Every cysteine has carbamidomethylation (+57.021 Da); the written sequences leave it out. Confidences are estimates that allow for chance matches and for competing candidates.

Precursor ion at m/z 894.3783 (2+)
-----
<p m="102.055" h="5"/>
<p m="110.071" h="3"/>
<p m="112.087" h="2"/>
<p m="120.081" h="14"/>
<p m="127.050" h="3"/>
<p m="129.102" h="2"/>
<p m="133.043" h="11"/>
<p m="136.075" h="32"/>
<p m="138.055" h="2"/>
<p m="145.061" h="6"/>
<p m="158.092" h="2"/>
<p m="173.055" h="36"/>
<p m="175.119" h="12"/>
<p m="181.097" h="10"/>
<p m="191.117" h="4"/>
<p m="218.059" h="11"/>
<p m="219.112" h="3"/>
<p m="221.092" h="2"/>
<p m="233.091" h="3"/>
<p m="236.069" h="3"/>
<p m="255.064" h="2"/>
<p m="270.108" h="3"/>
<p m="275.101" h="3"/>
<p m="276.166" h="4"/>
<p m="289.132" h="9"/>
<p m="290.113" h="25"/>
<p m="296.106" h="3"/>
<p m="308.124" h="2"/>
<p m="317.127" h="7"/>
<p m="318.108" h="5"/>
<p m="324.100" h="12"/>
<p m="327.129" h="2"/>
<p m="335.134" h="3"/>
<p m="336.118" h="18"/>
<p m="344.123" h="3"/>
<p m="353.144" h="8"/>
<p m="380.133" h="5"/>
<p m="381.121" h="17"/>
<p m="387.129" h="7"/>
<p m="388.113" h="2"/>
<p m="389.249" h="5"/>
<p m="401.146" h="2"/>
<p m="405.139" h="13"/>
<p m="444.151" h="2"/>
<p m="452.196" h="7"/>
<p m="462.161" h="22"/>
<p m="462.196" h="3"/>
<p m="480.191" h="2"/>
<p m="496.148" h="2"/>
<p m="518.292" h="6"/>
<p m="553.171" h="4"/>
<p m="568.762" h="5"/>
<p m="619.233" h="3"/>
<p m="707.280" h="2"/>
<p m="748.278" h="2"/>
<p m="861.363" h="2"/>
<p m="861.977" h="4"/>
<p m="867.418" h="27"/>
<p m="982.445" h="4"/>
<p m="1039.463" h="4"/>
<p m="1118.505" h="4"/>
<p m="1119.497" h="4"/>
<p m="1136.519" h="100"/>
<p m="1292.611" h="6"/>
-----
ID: (+43.01)-EYCGVPGDGYEELTR
Conf.: 0.90
PTMs: carbamylation on the N-terminus
Elemental formula: C75H110N20O29S
Bond coverage: 12 of 14
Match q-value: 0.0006
Protein match: Protein AMBP (Ambp, Q64240)
Position in protein: 334-348
Organism: Rattus norvegicus
Precursor neutral mass: 1786.742 Da
Interpreted peaks:
immonium E 102.06
immonium R-NH3 112.09
immonium C(cam) 133.04
immonium Y 136.08
a1 145.06
y1-NH3 158.09
b1 173.06
y1 175.12
internal CG 218.06
internal GY 221.09
internal PGD 270.11
y2 276.17
internal YC-CO 296.11
a2 308.12
internal CGV 317.13
b2-H2O 318.11
internal YC 324.10
internal PGDG 327.13
b2 336.12
internal YCG 381.12
y3 389.25
internal YCGV 480.19
b3 496.15
y4 518.29
b4 553.17
y10^2 568.76
internal PGDGYE 619.23
y7 867.42
y8 982.45
y9 1039.46
y10-H2O 1118.51
y10-NH3 1119.50
y10 1136.52
y12 1292.61

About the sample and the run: Source organism: Rattus norvegicus. Proteins were proteolysed with trypsin.